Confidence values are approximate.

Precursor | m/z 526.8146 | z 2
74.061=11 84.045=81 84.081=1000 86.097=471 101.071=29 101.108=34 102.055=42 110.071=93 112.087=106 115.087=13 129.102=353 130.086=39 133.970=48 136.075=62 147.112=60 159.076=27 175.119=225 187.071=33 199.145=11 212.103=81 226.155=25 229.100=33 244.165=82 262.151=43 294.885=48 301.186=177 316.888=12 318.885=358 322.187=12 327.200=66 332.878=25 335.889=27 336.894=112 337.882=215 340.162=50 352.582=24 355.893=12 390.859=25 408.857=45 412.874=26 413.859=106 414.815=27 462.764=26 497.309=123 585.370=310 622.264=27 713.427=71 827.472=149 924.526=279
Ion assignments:
imm Q-NH3	84.045
imm K-NH3	84.081
imm L/I	86.097
imm Q	101.071
a1	101.108
imm R-NH3	112.087
y1	175.119
b2	226.155
y2	262.151
b3-H2O	322.187
internal-PNQ	340.162
y8++	462.764
y5	585.370
y6	713.427
y7	827.472
y8	924.526
Call: KPNQPLISR (confidence 99%)
Calculated mass: 1051.6138 Da
Explained intensity: 54%
Backbone bonds with an ion: 6 of 8
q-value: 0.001

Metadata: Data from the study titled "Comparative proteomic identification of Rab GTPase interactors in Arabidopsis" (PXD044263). Sample origin: Arabidopsis thaliana. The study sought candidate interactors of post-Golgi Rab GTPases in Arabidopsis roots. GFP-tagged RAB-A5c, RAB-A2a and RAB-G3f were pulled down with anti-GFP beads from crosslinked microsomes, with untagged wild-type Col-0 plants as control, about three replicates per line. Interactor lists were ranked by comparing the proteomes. Experimental condition: strain: Col-0; material: roots; treatment: naphthyl acetic acid; dose: 5 µM; time: 3 days after treatment (17 days growth); medium: 0.3x Murashige and Skoog, 1% sucrose, liquid; extract: anti-GFP co-immunoprecipitation of crosslinked microsomes. Proteins were digested with trypsin. Analysis was carried out on Q Exactive.